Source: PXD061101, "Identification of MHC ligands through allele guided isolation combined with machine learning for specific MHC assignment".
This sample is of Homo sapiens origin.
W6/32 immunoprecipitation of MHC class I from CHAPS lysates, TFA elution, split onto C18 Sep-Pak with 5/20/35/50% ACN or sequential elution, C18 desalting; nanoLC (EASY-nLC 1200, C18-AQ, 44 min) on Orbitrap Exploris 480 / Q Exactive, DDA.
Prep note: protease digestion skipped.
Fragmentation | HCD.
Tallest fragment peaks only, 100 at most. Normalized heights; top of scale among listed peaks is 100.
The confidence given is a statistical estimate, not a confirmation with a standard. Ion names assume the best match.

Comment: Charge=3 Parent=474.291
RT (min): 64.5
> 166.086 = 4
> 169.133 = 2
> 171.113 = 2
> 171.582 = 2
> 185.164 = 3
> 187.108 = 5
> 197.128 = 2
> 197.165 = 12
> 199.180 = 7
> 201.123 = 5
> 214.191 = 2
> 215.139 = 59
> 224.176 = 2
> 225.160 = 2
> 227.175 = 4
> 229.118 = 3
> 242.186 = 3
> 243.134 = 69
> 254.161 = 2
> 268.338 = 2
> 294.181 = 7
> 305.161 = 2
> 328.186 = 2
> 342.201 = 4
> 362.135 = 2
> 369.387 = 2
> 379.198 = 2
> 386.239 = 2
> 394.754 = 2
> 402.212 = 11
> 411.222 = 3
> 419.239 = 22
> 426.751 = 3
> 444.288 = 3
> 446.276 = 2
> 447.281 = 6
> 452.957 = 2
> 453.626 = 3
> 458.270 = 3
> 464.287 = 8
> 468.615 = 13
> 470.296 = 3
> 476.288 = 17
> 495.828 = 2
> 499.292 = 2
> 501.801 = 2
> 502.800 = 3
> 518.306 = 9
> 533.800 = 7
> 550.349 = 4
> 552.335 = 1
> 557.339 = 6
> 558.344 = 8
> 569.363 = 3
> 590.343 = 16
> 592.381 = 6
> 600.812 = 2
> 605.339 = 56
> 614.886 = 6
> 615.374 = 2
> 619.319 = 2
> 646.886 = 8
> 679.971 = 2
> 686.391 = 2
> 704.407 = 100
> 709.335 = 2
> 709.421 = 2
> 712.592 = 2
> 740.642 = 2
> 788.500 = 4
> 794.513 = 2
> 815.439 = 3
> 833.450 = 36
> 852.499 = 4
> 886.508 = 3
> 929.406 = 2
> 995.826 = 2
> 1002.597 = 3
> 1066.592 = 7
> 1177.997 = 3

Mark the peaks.
y8++ = 476.288 | y10++ = 590.343 | precursor-NH3+++ = 468.615 | y10-CH4SO++ = 558.344 | y4 = 464.287 | y11++ = 646.886 | y9 = 1066.592 | y2 = 294.181 | y9++ = 533.800 | y5 = 592.381 | y11-CH4SO++ = 614.886 | y7-CH4SO = 788.500 | y7 = 852.499 | y9-CH4SO = 1002.597 | y7++ = 426.751 | b2 = 242.186 | b4 = 470.296 | b5 = 569.363 | y8-CH4SO++ = 444.288 | b3-H2O++ = 169.133 | y9-CH4SO++ = 501.801 | b2-NH3 = 225.160 | y7-CH4SO++ = 394.754 | a2 = 214.191 | precursor-CH4SO+++ = 452.957 | b2-H2O = 224.176 | y4-H2O = 446.276 | b9-NH3++ = 499.292 | b5-NH3 = 552.335

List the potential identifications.
* KILDVM(+15.99)LKGLFK (very strong, 99%)

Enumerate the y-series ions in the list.
y2, y4, y5, y7, y8, y9, y10 and y11.

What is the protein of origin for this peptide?
Coiled-coil domain-containing protein 134 (CCDC134, Q9H6E4), residues 64 to 75.

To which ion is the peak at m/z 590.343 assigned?
At m/z 590.343 the ion is y10++, which denotes the last 10 residues (LDVMLKGLFK), charge 2+.